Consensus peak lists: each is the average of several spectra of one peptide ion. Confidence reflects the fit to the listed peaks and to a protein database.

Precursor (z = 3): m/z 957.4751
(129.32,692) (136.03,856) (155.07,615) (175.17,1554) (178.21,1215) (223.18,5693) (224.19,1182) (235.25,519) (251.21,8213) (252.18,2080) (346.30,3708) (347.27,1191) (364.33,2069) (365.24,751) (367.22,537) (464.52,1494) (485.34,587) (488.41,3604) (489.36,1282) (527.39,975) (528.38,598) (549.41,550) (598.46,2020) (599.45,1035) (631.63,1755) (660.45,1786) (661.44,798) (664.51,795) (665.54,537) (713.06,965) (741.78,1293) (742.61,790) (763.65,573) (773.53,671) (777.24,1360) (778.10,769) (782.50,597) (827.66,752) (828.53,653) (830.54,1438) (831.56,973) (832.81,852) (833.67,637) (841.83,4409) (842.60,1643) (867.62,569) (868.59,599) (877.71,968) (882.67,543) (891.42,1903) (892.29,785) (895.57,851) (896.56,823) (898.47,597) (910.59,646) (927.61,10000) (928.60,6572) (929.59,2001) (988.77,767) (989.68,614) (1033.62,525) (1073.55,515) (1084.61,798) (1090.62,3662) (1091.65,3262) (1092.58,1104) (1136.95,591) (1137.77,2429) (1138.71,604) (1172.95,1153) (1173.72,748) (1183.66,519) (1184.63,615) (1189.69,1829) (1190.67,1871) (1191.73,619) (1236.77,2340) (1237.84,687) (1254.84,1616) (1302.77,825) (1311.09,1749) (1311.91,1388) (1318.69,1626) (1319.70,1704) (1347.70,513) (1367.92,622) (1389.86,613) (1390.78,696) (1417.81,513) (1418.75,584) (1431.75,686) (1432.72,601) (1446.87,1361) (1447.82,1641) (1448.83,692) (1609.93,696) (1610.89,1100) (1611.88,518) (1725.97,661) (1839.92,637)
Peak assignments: [(175.17, "y1"), (488.41, "y4"), (660.45, "y6"), (773.53, "y7"), (830.54, "y8"), (927.61, "y9"), (464.52, "y9++"), (1090.62, "y10"), (1189.69, "y11"), (1318.69, "y12"), (1389.86, "y13"), (1446.87, "y14"), (1609.93, "y15"), (988.77, "y18++"), (1172.95, "y22++"), (1311.09, "y24++"), (251.21, "b2"), (364.33, "b3"), (527.39, "b4"), (598.46, "b5"), (782.50, "b7"), (895.57, "b8"), (631.63, "b11++"), (713.06, "b12++"), (741.78, "b13++"), (777.24, "b14++"), (841.83, "b15++"), (891.42, "b16++"), (910.59, "y9-NH3"), (1073.55, "y10-NH3"), (346.30, "b3-H2O"), (223.18, "a2"), (867.62, "a8"), (136.03, "imm Y"), (489.36, "y4 M+1"), (599.45, "b5 M+1"), (661.44, "y6 M+1"), (831.56, "y8 M+1"), (928.60, "y9 M+1")]
Proposed sequence: HLIYAPSLHNDYGAEVYPGIGDAIER (99%)
Explained intensity: 59%
Residues whose order the peaks leave open: H1-L2, P6-S7, H9-D11, G21-D22, A23-E25

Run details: This sample is of Zea mays origin. Acquired with HCD fragmentation. Fragment masses are of low resolution, good to about 0.5 m/z.